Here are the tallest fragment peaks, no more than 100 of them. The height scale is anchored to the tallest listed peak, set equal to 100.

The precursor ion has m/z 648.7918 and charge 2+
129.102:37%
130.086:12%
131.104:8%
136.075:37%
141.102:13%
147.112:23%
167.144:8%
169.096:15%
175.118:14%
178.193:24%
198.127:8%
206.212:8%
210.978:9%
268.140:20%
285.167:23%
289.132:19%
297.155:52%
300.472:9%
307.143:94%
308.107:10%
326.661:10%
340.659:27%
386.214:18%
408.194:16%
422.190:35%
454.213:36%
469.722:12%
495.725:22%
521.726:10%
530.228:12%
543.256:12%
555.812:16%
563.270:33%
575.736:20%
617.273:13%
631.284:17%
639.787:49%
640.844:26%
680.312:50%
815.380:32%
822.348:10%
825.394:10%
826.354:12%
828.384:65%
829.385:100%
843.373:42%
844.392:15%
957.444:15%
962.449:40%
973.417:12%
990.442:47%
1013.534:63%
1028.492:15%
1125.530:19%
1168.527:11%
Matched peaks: 147.112 = y1 +K, 307.143 = y2 +C[Carbamidomethyl], 454.213 = y3 +F, 617.273 = y4 +Y, 1168.527 = y8, 285.167 = b2 +QR, 543.256 = b4 +EE, 680.312 = b5 +H, 340.659 = b5++, 843.373 = b6 +Y, 422.190 = b6++, 990.442 = b7 +F, 495.725 = b7++, 575.736 = b8++ +C[Carbamidomethyl], 129.102 = y1-H2O, 130.086 = y1-NH3, 289.132 = y2-H2O, 268.140 = b2-NH3, 826.354 = b6-NH3, 973.417 = b7-NH3, 386.214 = a3, 815.380 = a6, 962.449 = a7, 639.787 = precursor-H2O++, 308.107 = internal FC[Carbamidomethyl], 136.075 = imm(Y)
Leading candidate: QREEHYFC[Carbamidomethyl]K
ID confidence: confident, 99%
Modified residues: carbamidomethylation on C8; Precursor error: -2.0 ppm; Matched intensity: 54%; Backbone bonds with an ion: 7 of 8; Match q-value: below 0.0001; Neutral mass: 1295.569 Da

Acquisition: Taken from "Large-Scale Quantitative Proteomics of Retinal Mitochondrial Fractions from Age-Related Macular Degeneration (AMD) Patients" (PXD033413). organism=Homo sapiens. Recorded for this sample: material: retinal pigment epithelium, organelle-enriched fraction; clinical group: early AMD (Minnesota Grading System stage 2). Digestion protease: trypsin. Data acquired on Orbitrap Fusion Lumos.